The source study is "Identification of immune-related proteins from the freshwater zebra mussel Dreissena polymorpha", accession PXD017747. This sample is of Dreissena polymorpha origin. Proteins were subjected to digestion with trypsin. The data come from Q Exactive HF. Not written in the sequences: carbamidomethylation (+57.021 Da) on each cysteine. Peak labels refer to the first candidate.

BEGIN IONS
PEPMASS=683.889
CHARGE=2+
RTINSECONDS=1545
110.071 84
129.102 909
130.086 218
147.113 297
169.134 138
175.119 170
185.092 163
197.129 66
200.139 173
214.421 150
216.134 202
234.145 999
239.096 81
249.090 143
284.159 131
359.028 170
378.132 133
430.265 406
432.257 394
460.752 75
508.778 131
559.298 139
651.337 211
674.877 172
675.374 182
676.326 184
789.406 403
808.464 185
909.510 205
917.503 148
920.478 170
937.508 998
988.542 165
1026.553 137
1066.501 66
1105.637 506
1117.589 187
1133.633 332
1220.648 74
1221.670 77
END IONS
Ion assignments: [(129.102, "y1-H2O"), (130.086, "y1-NH3"), (147.113, "y1"), (169.134, "PV-CO internal"), (197.129, "PV internal"), (200.139, "a2"), (216.134, "y2-H2O"), (234.145, "y2"), (284.159, "PVS internal"), (430.265, "y4"), (460.752, "b8-NH3²⁺"), (508.778, "b9-H2O²⁺"), (559.298, "y5"), (651.337, "PVEEPV internal"), (674.877, "precursor-H2O²⁺"), (675.374, "precursor-NH3²⁺"), (808.464, "b7"), (909.510, "a8"), (920.478, "b8-NH3"), (937.508, "b8"), (1105.637, "a10"), (1133.633, "b10"), (1220.648, "b11"), (1221.670, "y11-NH3")]
Possible peptides:
* QVVRPVEEPVSK (confidence 80%)
Observed mass: 1365.763 Da